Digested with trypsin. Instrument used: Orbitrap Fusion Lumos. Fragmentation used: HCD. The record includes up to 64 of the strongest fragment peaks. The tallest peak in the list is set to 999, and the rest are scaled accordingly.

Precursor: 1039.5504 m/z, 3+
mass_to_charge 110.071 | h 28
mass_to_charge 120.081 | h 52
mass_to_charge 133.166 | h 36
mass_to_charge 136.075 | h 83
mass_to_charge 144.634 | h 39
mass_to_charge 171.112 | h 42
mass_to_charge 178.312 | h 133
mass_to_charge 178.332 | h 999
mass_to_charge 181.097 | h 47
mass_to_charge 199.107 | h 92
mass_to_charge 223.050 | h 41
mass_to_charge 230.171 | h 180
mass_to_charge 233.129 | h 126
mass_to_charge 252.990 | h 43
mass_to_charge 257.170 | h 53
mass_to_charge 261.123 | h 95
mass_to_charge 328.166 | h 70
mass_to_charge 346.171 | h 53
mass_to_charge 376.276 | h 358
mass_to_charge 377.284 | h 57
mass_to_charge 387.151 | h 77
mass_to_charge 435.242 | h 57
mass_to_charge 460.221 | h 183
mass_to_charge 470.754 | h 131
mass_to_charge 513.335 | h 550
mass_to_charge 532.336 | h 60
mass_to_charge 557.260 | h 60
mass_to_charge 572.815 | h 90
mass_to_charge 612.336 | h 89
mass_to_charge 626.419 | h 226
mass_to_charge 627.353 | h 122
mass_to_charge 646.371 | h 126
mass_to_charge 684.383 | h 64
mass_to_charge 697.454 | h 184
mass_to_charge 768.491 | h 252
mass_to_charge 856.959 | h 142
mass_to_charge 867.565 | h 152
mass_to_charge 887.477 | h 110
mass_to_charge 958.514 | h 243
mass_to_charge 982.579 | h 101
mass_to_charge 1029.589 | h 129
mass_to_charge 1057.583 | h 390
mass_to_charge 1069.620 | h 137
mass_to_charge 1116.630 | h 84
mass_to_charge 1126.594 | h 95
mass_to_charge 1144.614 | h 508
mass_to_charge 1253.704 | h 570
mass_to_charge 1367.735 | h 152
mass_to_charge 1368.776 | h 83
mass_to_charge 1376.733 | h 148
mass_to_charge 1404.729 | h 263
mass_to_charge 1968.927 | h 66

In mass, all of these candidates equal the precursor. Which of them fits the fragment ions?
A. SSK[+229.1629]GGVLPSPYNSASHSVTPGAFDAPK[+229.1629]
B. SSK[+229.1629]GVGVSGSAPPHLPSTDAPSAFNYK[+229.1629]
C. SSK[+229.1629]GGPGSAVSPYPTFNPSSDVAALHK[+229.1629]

Answer: C
Compare the matched b and y ions: 3 for A, 4 for B and 21 for C.

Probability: 0.99
Peaks accounted for:
- 376.28: y1
- 513.34: y2
- 257.17: y2^2+
- 626.42: y3
- 697.45: y4
- 768.49: y5
- 867.57: y6
- 982.58: y7
- 1069.62: y8
- 1253.70: y10
- 627.35: y10^2+
- 1367.74: y11
- 684.38: y11^2+
- 856.96: y14^2+
- 646.37: b5
- 887.48: b8
- 958.51: b9
- 1057.58: b10
- 1144.61: b11
- 572.82: b11^2+
- 1404.73: b13
- 435.24: b8-H2O^2+
- 470.75: b9-H2O^2+
- 1126.59: b11-H2O
- 612.34: b12-H2O^2+
- 1029.59: a10
- 1376.73: a13
- 171.11: internal AV
- 181.10: internal PT-H2O
- 199.11: internal PT
- 233.13: internal PY-CO
- 261.12: internal PY
- 387.15: internal PSSD
- 460.22: internal PTFN
- 557.26: internal PSSDVA
- 110.07: imm. H
- 120.08: imm. F
- 136.08: imm. Y
- 230.17: whole tag